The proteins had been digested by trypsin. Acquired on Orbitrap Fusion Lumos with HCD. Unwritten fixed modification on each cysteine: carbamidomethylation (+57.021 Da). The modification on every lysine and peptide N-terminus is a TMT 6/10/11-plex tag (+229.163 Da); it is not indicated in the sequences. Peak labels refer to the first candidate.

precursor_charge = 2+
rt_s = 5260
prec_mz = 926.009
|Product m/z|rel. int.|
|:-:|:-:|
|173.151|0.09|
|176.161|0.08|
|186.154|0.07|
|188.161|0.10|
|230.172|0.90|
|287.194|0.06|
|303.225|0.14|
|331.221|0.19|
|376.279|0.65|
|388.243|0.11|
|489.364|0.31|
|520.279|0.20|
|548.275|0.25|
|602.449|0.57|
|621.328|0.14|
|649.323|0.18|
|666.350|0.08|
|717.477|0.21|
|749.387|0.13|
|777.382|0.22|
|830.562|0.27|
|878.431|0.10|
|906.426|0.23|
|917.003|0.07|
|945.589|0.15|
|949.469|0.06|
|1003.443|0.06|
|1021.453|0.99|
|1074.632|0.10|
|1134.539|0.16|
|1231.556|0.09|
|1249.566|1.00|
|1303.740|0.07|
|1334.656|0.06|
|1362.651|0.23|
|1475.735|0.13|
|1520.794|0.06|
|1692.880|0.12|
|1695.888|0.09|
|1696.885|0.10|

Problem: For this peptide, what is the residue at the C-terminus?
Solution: Lysine (K)

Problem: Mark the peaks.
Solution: [(376.28, "y1 +K"), (489.36, "y2 +L"), (602.45, "y3 +L"), (717.48, "y4 +D"), (830.56, "y5 +I"), (945.59, "y6 +D"), (1074.63, "y7 +E"), (1303.74, "y9 +TQ"), (1520.79, "y11 +GC"), (331.22, "b1 +T"), (388.24, "b2 +G"), (548.28, "b3 +C"), (649.32, "b4 +T"), (777.38, "b5 +Q"), (906.43, "b6 +E"), (1021.45, "b7 +D"), (1134.54, "b8 +I"), (1249.57, "b9 +D"), (1362.65, "b10 +L"), (1475.74, "b11 +L"), (1003.44, "b7-H2O"), (1231.56, "b9-H2O"), (303.23, "a1"), (520.28, "a3"), (621.33, "a4"), (749.39, "a5"), (878.43, "a6"), (1334.66, "a10"), (917.00, "precursor-H2O 2+"), (230.17, "whole tag")]

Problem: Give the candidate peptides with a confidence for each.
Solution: TGCTQEDIDLLK
How sure: 99%
Close rivals: none

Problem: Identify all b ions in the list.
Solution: b1, b2, b3, b4, b5, b6, b7, b8, b9, b10 and b11.

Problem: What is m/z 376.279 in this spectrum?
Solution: The ion at m/z 376.279 is y1, corresponding to the last residue (K), charge 1+.